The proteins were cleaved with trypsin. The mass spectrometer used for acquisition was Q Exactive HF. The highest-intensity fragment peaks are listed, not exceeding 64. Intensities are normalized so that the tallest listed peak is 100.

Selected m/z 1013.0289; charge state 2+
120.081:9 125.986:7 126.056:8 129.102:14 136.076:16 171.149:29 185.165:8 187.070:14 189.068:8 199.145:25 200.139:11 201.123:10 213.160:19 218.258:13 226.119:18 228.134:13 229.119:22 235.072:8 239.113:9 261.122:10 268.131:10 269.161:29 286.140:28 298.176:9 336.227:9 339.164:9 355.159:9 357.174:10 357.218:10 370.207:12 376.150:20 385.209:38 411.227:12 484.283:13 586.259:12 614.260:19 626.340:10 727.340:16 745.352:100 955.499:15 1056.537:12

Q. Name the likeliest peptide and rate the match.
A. VVEGVAAETITPIPYDTHI (very high)

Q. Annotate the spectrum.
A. Imm-Y (136.076) | a2 (171.149) | int(EG) (187.070) | b2 (199.145) | int(VE-CO) (201.123) | int(GVA) (228.134) | int(VE) (229.119) | int(TH) (239.113) | int(PY) (261.122) | int(VEG-H2O) (268.131) | y2 (269.161) | int(VEG) (286.140) | y3 (370.207) | int(PYD) (376.150) | b4 (385.209) | b5 (484.283) | int(PYDTH) (614.260) | b7 (626.340) | y6-H2O (727.340) | y6 (745.352) | y8 (955.499) | y9 (1056.537)

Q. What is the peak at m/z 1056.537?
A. The annotation at m/z 1056.537 is y9, which stands for the last 9 residues (TPIPYDTHI), charge 1+.

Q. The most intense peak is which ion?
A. Ion: y6. m/z: 745.352. Corresponds to the last 6 residues (PYDTHI), charge 1+.

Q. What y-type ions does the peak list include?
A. y2, y3, y6, y8 and y9.

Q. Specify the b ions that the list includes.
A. b2, b4, b5 and b7.